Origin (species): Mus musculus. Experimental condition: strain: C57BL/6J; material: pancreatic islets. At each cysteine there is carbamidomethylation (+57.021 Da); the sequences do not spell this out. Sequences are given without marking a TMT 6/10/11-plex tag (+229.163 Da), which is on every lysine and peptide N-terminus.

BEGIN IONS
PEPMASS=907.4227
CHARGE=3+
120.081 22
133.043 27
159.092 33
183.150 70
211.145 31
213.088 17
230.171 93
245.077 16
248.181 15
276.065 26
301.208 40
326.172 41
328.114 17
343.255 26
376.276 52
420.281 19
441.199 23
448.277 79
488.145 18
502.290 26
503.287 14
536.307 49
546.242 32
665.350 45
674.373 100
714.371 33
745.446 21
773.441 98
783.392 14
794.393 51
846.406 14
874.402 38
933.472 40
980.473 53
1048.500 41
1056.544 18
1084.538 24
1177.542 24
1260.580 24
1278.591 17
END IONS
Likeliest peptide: AFPEVCN[Deamidated]ETMM[Oxidation]ALWEECK [0.60] or AFPEVCN[Deamidated]ETM[Oxidation]MALWEECK [0.35]
These differ only in where the modification sits.
From protein: Clusterin (Clu, Q06890) | Location: 96-113
Fragment annotation, assuming the first: 674.373 [b4] | 773.441 [b5] | 230.171 [intact tag] | 448.277 [b2] | 980.473 [y5] | 376.276 [y1] | 794.393 [y4] | 536.307 [y2] | 665.350 [y3] | 326.172 [int PEV] | 1048.500 [b7] | 933.472 [b6] | 301.208 [b1] | 159.092 [W immonium] | 133.043 [C(cam) immonium] | 276.065 [int CN[Deamidated]] | 1260.580 [b9-H2O] | 1177.542 [b8] | 120.081 [F immonium] | 745.446 [a5] | 420.281 [a2] | 1278.591 [b9] | 245.077 [int N[Deamidated]E]